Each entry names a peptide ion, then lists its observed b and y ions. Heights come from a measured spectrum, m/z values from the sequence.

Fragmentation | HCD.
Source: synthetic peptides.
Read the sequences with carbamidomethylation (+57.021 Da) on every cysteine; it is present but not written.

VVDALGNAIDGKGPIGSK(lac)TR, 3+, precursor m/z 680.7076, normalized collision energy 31
175.119(33) [y1],
199.144(81) [b2],
276.167(11) [y2],
314.171(85) [b3],
385.208(35) [b4],
415.740(3) [y7²⁺],
444.251(2) [y8²⁺],
476.283(6) [y3],
498.292(4) [b5],
508.298(4) [y9²⁺],
536.809(26) [y10²⁺],
555.314(4) [b6],
563.315(5) [y4],
594.323(14) [y11²⁺],
620.336(35) [y5],
650.865(23) [y12²⁺],
654.351(2) [b14²⁺],
669.357(1) [b7],
686.383(11) [y13²⁺],
733.420(5) [y6],
739.404(1) [b16²⁺],
740.394(11) [b8],
743.405(33) [y14²⁺],
771.915(96) [y15²⁺],
828.457(50) [y16²⁺],
830.473(27) [y7],
863.976(44) [y17²⁺],
882.978(1) [b18²⁺],
887.495(60) [y8],
921.489(100) [y18²⁺],
971.024(18) [y19²⁺],
1015.589(6) [y9],
1072.611(31) [y10],
1153.621(1) [b12],
1187.638(28) [y11],
1300.722(5) [y12],
1371.759(2) [y13],
1485.802(1) [y14],
1542.823(2) [y15],
1655.907(1) [y16]

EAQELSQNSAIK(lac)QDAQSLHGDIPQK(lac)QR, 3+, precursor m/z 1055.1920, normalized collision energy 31
175.119(11) [y1],
201.087(5) [b2],
303.178(10) [y2],
329.146(27) [b3],
364.706(2) [y5²⁺],
458.188(42) [b4],
503.294(3) [y3],
571.272(29) [b5],
575.802(8) [y9²⁺],
631.352(1) [y4],
632.344(1) [y10²⁺],
658.304(5) [b6],
675.860(6) [y11²⁺],
728.405(44) [y5],
739.889(4) [y12²⁺],
775.408(8) [y13²⁺],
786.363(3) [b7],
832.921(16) [y14²⁺],
841.489(19) [y6],
843.402(2) [b15²⁺],
896.950(21) [y15²⁺],
900.406(2) [b8],
907.432(1) [b16²⁺],
956.516(3) [y7],
987.438(3) [b9],
997.008(58) [y16²⁺],
1013.537(19) [y8],
1053.551(39) [y17²⁺],
1058.475(2) [b10],
1089.069(25) [y18²⁺],
1132.585(33) [y19²⁺],
1150.596(17) [y9],
1189.607(45) [y20²⁺],
1253.636(20) [y21²⁺],
1263.680(1) [y10],
1297.152(100) [y22²⁺],
1350.712(8) [y11],
1353.694(20) [y23²⁺],
1418.215(10) [y24²⁺],
1478.771(2) [y12],
1482.245(1) [y25²⁺],
1549.808(6) [y13],
1664.835(3) [y14],
1792.894(2) [y15],
1993.010(1) [y16]

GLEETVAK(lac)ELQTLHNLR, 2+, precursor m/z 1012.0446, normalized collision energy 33
171.113(22) [b2],
175.119(18) [y1],
288.203(13) [y2],
300.155(15) [b3],
402.246(21) [y3],
429.198(9) [b4],
530.246(14) [b5],
539.305(40) [y4],
629.314(6) [b6],
652.389(18) [y5],
662.373(7) [y10²⁺],
697.891(7) [y11²⁺],
700.351(6) [b7],
747.425(6) [y12²⁺],
753.437(38) [y6],
797.949(3) [y13²⁺],
862.471(5) [y14²⁺],
868.447(2) [b15²⁺],
881.495(35) [y7],
900.467(3) [b8],
994.579(50) [y8],
1029.510(4) [b9],
1123.622(72) [y9],
1323.738(62) [y10],
1394.775(100) [y11],
1493.844(29) [y12],
1594.891(15) [y13],
1723.934(3) [y14],
1735.886(2) [b15]

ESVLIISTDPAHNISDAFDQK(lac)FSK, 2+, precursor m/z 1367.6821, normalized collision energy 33
147.113(12) [y1],
217.082(13) [b2],
234.145(29) [y2],
316.150(83) [b3],
381.213(43) [y3],
429.234(100) [b4],
542.318(44) [b5],
581.329(26) [y4],
655.403(14) [b6],
709.388(29) [y5],
824.415(17) [y6],
888.931(26) [y15²⁺],
946.445(10) [y16²⁺],
971.483(14) [y7],
1042.520(40) [y8],
1097.027(12) [y19²⁺],
1153.569(8) [y20²⁺],
1157.547(19) [y9],
1244.579(40) [y10],
1357.663(21) [y11],
1377.701(14) [b13],
1471.706(18) [y12],
1490.785(9) [b14],
1608.765(21) [y13],
1776.855(46) [y15]

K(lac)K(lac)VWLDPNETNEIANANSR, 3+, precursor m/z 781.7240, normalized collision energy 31
175.119(13) [y1],
201.123(6) [b2²⁺],
262.151(8) [y2],
316.659(1) [y6²⁺],
343.697(2) [b4²⁺],
373.201(4) [y7²⁺],
376.194(11) [y3],
400.239(3) [b5²⁺],
401.239(55) [b2],
437.723(1) [y8²⁺],
447.231(14) [y4],
457.753(2) [b6²⁺],
494.744(1) [y9²⁺],
500.308(59) [b3],
506.279(6) [b7²⁺],
561.274(38) [y5],
609.789(2) [y11²⁺],
627.822(9) [b9²⁺],
632.311(100) [y6],
678.346(1) [b10²⁺],
686.387(19) [b4],
715.337(6) [y13²⁺],
745.395(50) [y7],
799.471(22) [b5],
799.888(4) [b12²⁺],
856.430(3) [b13²⁺],
874.438(25) [y8],
914.498(45) [b6],
984.489(1) [b16²⁺],
988.481(34) [y9],
1041.510(1) [b17²⁺],
1089.528(21) [y10],
1125.594(5) [b8],
1218.571(6) [y11],
1254.636(4) [b9],
1332.614(2) [y12],
1355.684(2) [b10],
1429.667(2) [y13],
1469.727(1) [b11],
1598.770(1) [b12]

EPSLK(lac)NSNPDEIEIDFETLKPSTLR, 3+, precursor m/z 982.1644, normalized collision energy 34
175.119(100) [y1],
227.103(30) [b2],
288.203(17) [y2],
573.336(54) [y5],
701.430(14) [y6],
915.562(16) [y8],
942.453(10) [b8],
950.944(10) [b16²⁺],
953.494(16) [y16²⁺],
1191.673(16) [y10],
1306.700(19) [y11]

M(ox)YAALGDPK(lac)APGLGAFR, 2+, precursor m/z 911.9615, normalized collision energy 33
175.119(13) [y1],
311.106(27) [b2],
322.187(2) [y2],
382.143(37) [b3],
393.224(1) [y3],
450.246(4) [y4],
453.180(13) [b4],
543.309(4) [y10²⁺],
563.330(1) [y5],
600.822(1) [y11²⁺],
620.352(2) [y6],
717.404(34) [y7],
738.313(2) [b7],
788.441(11) [y8],
988.557(3) [y9],
1035.482(1) [b9],
1085.610(100) [y10],
1106.519(1) [b10],
1200.637(7) [y11],
1257.659(24) [y12],
1370.743(10) [y13],
1441.780(9) [y14],
1512.817(5) [y15]

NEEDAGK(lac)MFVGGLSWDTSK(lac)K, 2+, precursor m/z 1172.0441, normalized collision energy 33
147.113(7) [y1],
244.093(36) [b2],
347.229(18) [y2],
373.135(21) [b3],
434.261(25) [y3],
488.162(16) [b4],
535.309(41) [y4],
559.199(13) [b5],
616.221(11) [b6],
650.336(31) [y5],
816.337(14) [b7],
836.415(23) [y6],
923.447(38) [y7],
928.467(4) [y16²⁺],
947.378(5) [b8],
1036.531(7) [y8],
1093.552(21) [y9],
1150.574(100) [y10],
1249.642(37) [y11],
1396.711(41) [y12],
1420.641(6) [b13],
1527.751(24) [y13],
1784.889(9) [y15]

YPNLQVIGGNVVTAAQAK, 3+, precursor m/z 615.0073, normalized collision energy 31
147.113(31) [y1],
218.150(1) [y2],
344.703(1) [y7²⁺],
346.208(1) [y3],
417.246(2) [y4],
488.283(3) [y5],
589.330(13) [y6],
614.356(1) [y13²⁺],
678.386(1) [y14²⁺],
688.399(5) [y7],
715.377(3) [b6],
787.467(1) [y8],
828.461(3) [b7],
942.504(1) [b9],
958.532(100) [y10],
1015.553(1) [y11],
1056.547(1) [b10],
1155.616(1) [b11]

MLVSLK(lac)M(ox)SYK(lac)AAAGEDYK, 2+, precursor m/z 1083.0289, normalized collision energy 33
147.113(19) [y1],
245.132(100) [b2],
310.176(80) [y2],
344.200(29) [b3],
425.203(30) [y3],
544.316(14) [b5],
611.267(79) [y5],
682.304(75) [y6],
753.341(80) [y7],
824.378(91) [y8],
1024.495(38) [y9],
1187.558(21) [y10],
1274.590(51) [y11],
1421.625(29) [y12],
1621.741(19) [y13]

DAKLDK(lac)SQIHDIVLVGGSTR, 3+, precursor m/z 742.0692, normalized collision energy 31
175.119(83) [y1],
187.071(15) [b2],
276.167(11) [y2],
288.659(2) [y6²⁺],
315.166(21) [b3],
363.199(1) [y3],
420.220(16) [y4],
428.250(43) [b4],
477.242(96) [y5],
536.288(3) [b9²⁺],
543.277(14) [b5],
576.310(66) [y6],
577.320(60) [y11²⁺],
604.817(25) [b10²⁺],
633.862(8) [y12²⁺],
662.331(100) [b11²⁺],
689.394(90) [y7],
697.891(6) [y13²⁺],
718.873(57) [b12²⁺],
741.407(54) [y14²⁺],
768.407(27) [b13²⁺],
788.462(91) [y8],
824.949(8) [b14²⁺],
830.425(4) [b7],
841.465(37) [y15²⁺],
874.483(7) [b15²⁺],
898.979(45) [y16²⁺],
901.547(36) [y9],
955.521(66) [y17²⁺],
958.484(2) [b8],
1016.573(41) [y10],
1019.568(1) [y18²⁺],
1071.568(10) [b9],
1153.632(27) [y11],
1266.716(2) [y12],
1323.654(4) [b11],
1481.807(4) [y14]

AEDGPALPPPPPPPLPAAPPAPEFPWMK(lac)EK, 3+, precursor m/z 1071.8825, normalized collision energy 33
147.113(12) [y1],
201.087(4) [b2],
276.155(6) [y2],
316.114(6) [b3],
800.397(29) [y13²⁺],
835.916(7) [y14²⁺],
890.444(35) [y6],
989.511(58) [y17²⁺],
1431.698(10) [y11],
1599.788(100) [y13],
1670.825(32) [y14]

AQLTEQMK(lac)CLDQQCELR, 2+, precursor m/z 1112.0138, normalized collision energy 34
175.119(37) [y1],
200.103(100) [b2],
288.203(28) [y2],
313.187(24) [b3],
414.235(16) [b4],
417.246(10) [y3]